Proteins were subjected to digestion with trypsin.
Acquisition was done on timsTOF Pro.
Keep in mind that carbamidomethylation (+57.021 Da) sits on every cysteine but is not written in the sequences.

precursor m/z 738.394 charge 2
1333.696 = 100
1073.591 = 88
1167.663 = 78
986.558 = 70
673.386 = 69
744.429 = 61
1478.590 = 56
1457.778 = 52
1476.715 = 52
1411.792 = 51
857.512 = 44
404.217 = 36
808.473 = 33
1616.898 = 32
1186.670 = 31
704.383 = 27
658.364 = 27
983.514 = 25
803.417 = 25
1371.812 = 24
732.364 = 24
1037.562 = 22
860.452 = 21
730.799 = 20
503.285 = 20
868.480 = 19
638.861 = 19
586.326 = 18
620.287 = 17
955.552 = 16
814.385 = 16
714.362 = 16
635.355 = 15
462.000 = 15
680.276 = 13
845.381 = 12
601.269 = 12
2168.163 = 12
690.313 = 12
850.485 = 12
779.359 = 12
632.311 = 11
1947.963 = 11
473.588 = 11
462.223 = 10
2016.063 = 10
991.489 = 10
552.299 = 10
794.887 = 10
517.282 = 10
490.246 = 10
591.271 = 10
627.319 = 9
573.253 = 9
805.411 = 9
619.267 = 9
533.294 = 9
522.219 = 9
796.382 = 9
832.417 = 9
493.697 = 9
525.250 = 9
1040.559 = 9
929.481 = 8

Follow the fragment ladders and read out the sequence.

The neutral mass of the precursor (m/z 738.394, 2+) is 1474.773 Da.

Start at 19.018 (water plus a proton) and follow the y series from the C-terminus:
y? 404.217: +385.199 = a gap, not read here
y? 503.285: +99.068 = V
y? 673.386: +170.101 = a gap, perhaps A + V, or G + L/I
y? 744.429: +71.043 = A
y? 857.512: +113.083 = L/I
y? 986.558: +129.046 = E
y? 1073.591: +87.033 = S
y? 1186.670: +113.079 = L/I
y? 1333.696: +147.026 = M(+15.99)
MH+ - last y ion: 142.08 = a gap consistent with A + A

The steps fix [142.08 Da]M(+15.99)LSELA[170.101 Da]V[385.199 Da], where a mass stands for residues that they leave open. Each L may be isoleucine.

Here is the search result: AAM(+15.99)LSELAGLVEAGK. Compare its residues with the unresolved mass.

142.08 = AA (calculated 142.074)
170.101 = GL (calculated 170.106)
385.199 = EAGK (calculated 385.196)
The whole peptide comes to 1474.770 Da, against 1474.773 measured.

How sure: firm, 99%
Assigned peaks: [(404.217, "y4+"), (503.285, "y5+"), (673.386, "y7+"), (744.429, "y8+"), (857.512, "y9+"), (986.558, "y10+"), (1073.591, "y11+"), (1186.670, "y12+"), (1333.696, "y13+"), (732.364, "b7+"), (601.269, "b6-H2O+")]